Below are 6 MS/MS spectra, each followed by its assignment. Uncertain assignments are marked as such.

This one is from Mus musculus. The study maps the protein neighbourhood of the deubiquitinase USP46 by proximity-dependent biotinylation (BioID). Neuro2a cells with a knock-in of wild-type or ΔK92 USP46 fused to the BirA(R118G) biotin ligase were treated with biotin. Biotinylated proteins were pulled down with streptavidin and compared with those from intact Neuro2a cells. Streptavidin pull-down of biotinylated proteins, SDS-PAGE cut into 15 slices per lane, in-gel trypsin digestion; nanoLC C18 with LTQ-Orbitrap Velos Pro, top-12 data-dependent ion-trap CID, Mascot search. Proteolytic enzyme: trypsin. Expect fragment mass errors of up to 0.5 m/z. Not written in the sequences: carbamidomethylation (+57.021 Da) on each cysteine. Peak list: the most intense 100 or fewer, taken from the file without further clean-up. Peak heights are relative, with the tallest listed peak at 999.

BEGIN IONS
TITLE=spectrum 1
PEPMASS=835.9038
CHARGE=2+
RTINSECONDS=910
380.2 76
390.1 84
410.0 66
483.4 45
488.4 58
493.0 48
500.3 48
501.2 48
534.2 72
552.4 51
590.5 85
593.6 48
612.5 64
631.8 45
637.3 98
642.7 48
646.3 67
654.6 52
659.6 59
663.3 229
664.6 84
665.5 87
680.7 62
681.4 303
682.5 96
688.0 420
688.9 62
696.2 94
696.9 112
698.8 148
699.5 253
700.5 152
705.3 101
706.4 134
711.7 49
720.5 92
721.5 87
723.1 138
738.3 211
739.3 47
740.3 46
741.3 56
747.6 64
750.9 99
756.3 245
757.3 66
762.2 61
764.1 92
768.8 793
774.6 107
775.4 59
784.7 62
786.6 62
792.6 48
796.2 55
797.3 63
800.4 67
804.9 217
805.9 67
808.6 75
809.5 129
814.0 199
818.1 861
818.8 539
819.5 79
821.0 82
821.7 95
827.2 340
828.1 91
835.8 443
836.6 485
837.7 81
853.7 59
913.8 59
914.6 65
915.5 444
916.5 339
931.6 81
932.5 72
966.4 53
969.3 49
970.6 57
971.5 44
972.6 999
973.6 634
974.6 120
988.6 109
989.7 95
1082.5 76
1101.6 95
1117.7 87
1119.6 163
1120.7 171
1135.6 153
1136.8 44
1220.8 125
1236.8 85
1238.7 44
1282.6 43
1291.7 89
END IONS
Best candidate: DFTSTFGPLDSLNTR
Match confidence: high
Matched intensity: 33%
Annotation: y3 390.1, y5 590.5, y6 705.3, y8 915.5, y9 972.6, y10 1119.6, y11 1220.8, b5 552.4, b6 699.5, b7 756.3, b9 966.4, y7-H2O 800.4, y10-H2O 1101.6, b5-H2O 534.2, b6-H2O 681.4, b7-H2O 738.3, prec-H2O(2+) 827.2, b6-H2O M+1 682.5, b6 M+1 700.5, b7-H2O M+1 739.3, b7 M+1 757.3, y9 M+1 973.6

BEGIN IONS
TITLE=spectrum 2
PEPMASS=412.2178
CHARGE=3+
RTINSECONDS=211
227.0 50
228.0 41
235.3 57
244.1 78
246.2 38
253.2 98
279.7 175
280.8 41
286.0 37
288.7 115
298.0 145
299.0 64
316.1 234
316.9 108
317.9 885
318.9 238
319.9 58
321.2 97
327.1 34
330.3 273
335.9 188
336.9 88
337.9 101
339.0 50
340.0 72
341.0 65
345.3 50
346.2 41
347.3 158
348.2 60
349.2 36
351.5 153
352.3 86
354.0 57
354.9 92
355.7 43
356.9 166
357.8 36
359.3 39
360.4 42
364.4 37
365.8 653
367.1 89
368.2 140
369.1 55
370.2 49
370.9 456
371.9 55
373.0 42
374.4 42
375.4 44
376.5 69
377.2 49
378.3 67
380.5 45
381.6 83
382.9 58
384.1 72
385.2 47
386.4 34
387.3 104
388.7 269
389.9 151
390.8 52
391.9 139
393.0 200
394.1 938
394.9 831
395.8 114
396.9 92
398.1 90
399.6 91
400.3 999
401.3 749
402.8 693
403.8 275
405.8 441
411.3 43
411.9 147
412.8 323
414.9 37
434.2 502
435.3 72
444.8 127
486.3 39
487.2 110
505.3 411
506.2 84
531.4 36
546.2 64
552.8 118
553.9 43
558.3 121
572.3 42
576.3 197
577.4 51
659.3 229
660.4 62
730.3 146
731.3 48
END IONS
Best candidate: SSKQDLAASTAR
Match confidence: high
Matched intensity: 25%
Annotation: y2 246.2, y3 347.3, y4 434.2, y5 505.3, y6 576.3, y6(2+) 288.7, y8(2+) 402.8, b5 546.2, b6 659.3, b7 730.3, b7(2+) 365.8, b9(2+) 444.8, y5-H2O 487.2, b6(2+) or y3-NH3 330.3, y4 M+1 435.3, y5 M+1 506.2, y6 M+1 577.4, b6 M+1 660.4, b7 M+1 731.3

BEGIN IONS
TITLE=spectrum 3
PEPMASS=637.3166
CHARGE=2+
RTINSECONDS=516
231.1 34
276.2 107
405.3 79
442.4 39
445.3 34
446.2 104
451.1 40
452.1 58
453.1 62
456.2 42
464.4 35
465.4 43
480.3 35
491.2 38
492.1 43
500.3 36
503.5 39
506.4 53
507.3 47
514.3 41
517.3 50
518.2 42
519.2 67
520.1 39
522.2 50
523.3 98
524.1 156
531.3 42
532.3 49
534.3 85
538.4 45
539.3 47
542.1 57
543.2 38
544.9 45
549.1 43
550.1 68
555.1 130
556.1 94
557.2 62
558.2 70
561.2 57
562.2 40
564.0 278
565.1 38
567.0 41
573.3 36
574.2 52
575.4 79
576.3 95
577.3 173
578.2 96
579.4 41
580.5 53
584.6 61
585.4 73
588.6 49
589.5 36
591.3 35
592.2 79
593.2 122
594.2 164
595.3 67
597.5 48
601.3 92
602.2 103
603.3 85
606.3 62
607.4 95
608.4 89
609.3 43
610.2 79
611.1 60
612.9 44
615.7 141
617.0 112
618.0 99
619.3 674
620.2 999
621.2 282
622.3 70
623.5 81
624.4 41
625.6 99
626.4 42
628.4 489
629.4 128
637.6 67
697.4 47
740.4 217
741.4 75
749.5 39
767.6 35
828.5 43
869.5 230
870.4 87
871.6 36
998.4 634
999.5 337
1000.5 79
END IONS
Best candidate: FKEEYMTLGR
Match confidence: high
Matched intensity: 30%
Annotation: y4 446.2, y5 577.3, y6 740.4, y7 869.5, y8 998.4, y9(2+) 564.0, b2 276.2, b3 405.3, b4 534.3, b5 697.4, b4-NH3 517.3, prec-H2O(2+) 628.4, y6 M+1 741.4, y7 M+1 870.4, y8 M+1 999.5

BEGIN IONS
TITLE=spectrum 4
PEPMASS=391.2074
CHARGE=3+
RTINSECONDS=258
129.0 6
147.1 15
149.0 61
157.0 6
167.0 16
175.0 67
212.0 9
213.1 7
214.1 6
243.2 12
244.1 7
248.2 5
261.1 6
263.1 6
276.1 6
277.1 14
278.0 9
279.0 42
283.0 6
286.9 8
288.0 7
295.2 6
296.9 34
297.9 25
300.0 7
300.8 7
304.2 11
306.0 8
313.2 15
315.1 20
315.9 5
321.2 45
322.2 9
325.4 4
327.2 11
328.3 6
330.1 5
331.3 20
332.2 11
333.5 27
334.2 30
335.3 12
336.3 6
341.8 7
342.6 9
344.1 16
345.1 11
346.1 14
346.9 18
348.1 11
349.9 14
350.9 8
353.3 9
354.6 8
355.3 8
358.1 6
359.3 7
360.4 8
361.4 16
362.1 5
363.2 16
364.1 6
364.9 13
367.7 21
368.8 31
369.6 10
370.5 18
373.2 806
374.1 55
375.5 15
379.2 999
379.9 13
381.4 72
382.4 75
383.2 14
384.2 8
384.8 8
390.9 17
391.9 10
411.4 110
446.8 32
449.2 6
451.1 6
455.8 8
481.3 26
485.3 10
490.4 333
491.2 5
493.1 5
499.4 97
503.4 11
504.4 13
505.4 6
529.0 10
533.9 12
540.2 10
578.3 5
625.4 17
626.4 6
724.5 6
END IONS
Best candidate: SSSAPVASPNVR
Match confidence: medium
Annotation: y8-H2O(2+) 411.4, y9-H2O(2+) 446.8, b11-H2O(2+) or y10-H2O(2+) 490.4, y10(2+) or b11(2+) 499.4

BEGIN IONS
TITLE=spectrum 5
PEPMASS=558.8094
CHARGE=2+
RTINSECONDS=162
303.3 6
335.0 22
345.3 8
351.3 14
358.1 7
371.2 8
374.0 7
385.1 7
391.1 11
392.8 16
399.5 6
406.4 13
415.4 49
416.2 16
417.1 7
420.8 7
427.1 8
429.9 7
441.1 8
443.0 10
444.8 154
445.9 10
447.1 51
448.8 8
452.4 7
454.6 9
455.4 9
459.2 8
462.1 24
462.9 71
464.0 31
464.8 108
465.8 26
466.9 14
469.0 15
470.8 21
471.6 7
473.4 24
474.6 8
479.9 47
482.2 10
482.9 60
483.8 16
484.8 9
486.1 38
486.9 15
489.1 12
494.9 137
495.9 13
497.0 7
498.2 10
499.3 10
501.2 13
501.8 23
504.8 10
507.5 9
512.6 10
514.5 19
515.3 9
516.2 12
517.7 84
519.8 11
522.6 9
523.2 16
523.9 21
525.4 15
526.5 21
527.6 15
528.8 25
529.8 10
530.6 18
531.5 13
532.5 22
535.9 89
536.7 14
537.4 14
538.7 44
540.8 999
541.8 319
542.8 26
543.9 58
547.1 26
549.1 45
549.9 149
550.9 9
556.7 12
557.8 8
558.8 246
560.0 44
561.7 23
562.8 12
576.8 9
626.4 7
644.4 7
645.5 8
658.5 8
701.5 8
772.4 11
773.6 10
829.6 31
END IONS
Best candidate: ASEGGGGKGIRK
Match confidence: fairly high
Matched intensity: 8%
Annotation: y4 473.4, y9 829.6, y9(2+) 415.4, y10(2+) 479.9, prec-H2O(2+) 549.9

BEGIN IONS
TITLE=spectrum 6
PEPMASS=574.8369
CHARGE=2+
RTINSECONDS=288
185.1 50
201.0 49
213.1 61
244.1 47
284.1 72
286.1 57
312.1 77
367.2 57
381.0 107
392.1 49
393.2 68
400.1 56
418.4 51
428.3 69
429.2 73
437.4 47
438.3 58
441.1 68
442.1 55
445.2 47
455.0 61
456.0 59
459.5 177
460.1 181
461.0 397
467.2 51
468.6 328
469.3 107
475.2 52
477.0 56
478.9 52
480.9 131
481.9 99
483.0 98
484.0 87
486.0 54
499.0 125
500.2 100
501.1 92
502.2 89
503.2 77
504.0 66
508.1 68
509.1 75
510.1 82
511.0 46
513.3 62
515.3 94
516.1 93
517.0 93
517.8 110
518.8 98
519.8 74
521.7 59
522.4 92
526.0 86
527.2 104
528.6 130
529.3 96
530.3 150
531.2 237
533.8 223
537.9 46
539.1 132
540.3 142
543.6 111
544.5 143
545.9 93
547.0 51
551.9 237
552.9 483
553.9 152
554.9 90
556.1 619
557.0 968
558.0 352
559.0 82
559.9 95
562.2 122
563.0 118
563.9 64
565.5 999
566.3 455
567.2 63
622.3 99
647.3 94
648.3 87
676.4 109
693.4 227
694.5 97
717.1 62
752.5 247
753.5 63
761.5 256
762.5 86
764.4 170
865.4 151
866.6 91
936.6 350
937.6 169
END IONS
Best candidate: IVATAAYSKPK
Match confidence: high
Matched intensity: 23%
Annotation: y2 244.1, y5 622.3, y6 693.4, y7 764.4, y8 865.4, y9 936.6, y9(2+) 468.6, b3 284.1, y6-NH3 676.4, b4-H2O 367.2, b5-H2O 438.3, a2 185.1, a5 428.3, prec-H2O(2+) 565.5, y6 M+1 694.5, y8 M+1 866.6, y9 M+1 937.6